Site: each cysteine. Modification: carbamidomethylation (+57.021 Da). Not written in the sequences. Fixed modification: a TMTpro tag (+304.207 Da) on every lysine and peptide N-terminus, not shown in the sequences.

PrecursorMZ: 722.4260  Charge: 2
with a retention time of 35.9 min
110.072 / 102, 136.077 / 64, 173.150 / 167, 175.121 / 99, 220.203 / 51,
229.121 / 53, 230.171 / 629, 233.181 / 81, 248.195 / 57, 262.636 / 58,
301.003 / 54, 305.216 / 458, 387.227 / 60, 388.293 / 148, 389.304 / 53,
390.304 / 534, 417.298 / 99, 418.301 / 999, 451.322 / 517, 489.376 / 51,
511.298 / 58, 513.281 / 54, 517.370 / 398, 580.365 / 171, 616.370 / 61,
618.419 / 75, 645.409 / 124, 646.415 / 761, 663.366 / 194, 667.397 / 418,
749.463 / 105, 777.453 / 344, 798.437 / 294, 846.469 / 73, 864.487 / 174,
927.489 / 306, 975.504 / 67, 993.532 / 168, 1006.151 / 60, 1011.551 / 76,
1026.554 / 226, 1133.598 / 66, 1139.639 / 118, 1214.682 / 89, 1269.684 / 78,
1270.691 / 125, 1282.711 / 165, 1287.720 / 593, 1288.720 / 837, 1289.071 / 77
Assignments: {"y1 +K": 451.322, "y2 +E": 580.365, "y3 +S": 667.397, "y4 +M": 798.437, "y5 +E": 927.489, "y6 +V": 1026.554, "b1 +L": 418.301, "b2 +V": 517.370, "b3 +E": 646.415, "b4 +M": 777.453, "b5 +S": 864.487, "b6 +E": 993.532, "b5-H2O": 846.469, "a1": 390.304, "a2": 489.376, "a3": 618.419, "a4": 749.463, "int VE": 229.121, "whole tag": 305.216}
Potential peptides:
#1 LVEMSEK [99%]
Elemental formula: C51[13C]14H112N10[15N]4O19S | Backbone bonds with an ion: 6 of 6 | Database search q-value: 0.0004 | Neutral mass: 1442.837 Da

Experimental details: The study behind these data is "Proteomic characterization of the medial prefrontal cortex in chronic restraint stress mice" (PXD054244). Origin (species): Mus musculus. Experimental condition: material: medial prefrontal cortex. Cleavage enzyme: trypsin. Run on Orbitrap Fusion Lumos.